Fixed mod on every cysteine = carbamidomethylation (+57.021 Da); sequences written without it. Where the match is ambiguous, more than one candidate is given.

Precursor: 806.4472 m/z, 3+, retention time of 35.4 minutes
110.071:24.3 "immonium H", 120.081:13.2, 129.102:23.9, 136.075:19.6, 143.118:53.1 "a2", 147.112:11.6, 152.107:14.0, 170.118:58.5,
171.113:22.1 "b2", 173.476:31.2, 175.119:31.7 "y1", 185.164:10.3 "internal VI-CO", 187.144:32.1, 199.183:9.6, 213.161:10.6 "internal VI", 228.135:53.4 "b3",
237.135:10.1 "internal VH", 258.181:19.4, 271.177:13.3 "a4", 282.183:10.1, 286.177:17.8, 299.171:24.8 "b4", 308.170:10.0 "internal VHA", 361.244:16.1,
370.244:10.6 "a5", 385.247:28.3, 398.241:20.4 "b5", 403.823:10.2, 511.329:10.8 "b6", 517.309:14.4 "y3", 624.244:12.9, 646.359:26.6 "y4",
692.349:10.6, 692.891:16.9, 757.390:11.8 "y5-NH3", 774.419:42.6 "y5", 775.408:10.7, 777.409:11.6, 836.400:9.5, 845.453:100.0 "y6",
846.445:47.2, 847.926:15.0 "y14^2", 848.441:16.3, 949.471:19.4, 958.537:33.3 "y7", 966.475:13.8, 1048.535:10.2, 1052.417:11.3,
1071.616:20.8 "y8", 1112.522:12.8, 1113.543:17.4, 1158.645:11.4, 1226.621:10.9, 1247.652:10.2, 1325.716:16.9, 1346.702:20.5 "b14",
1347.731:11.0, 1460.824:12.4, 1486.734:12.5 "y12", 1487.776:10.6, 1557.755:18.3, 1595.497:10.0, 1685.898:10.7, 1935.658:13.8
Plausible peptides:
- GLGAVILVHAENGDLIAQEQK(+86.04)R: very likely
Molecular formula: C105H177N31O34
Precursor error: +5.1 ppm
Share of listed intensity explained: 47%
Taxon: Mus musculus
Precursor neutral mass: 2416.320 Da
Order not fixed by the main ion series: G1-L2, L7-V8, H9-A10, E11-D14, Q20-K21

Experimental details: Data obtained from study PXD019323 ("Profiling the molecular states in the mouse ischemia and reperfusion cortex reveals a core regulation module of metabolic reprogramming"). Species of origin: Mus musculus. Brain tissue lysed in 8 M urea, reduced, alkylated, trypsin digested; lactylpeptides enriched with pan anti-lactyllysine antibody beads; nanoLC (EASY-nLC 1000, 15 cm C18) on Q Exactive Plus, DDA top 12. The peptides come from proteins digested with trypsin. The spectra come from Q Exactive Plus, and fragmentation was by HCD.